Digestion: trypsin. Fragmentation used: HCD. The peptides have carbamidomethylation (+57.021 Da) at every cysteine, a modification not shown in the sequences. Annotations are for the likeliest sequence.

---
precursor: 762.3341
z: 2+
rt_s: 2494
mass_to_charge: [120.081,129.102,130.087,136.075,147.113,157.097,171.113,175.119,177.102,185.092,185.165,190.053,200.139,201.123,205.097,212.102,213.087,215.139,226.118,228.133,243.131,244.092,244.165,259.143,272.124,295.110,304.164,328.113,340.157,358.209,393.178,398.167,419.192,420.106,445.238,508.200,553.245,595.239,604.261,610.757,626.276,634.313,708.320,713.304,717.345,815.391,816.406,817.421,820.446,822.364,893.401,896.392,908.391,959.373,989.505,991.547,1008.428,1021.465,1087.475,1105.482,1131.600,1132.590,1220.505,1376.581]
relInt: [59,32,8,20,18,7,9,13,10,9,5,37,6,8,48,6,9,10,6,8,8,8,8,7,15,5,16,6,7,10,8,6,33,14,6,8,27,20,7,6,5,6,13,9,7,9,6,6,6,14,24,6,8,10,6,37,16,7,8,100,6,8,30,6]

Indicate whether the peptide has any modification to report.
No, none to report.

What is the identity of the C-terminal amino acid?
It is lysine (K).

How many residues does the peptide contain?
It has 14 residues.

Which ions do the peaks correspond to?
{"147.113": "y1+ +K", "393.178": "y3+ +MD", "508.200": "y4+ +D", "595.239": "y5+ +S", "708.320": "y6+ +L", "822.364": "y7+ +N", "893.401": "y8+ +A", "1008.428": "y9+ +D", "1105.482": "y10+ +P", "553.245": "y10++", "1220.505": "y11+ +D", "610.757": "y11++", "205.097": "b2+ +FG", "304.164": "b3+ +V", "419.192": "b4+ +D", "129.102": "y1-H2O+", "130.087": "y1-NH3+", "1087.475": "y10-H2O+", "177.102": "a2+", "157.097": "int(GV)", "185.092": "int(DP-CO)", "200.139": "int(NL-CO)", "201.123": "int(LS)", "213.087": "int(DP)", "228.133": "int(NL)", "272.124": "int(GVD)", "328.113": "int(DPD)", "398.167": "int(PDAN)", "120.081": "F immonium"}

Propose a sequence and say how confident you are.
FGVDPDANLSDMDK [0.90]

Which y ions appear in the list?
y1, y3, y4, y5, y6, y7, y8, y9, y10 and y11.

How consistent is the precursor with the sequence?
theoretical_mz=762.3378; error=-4.8 ppm.

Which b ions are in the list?
b2, b3 and b4.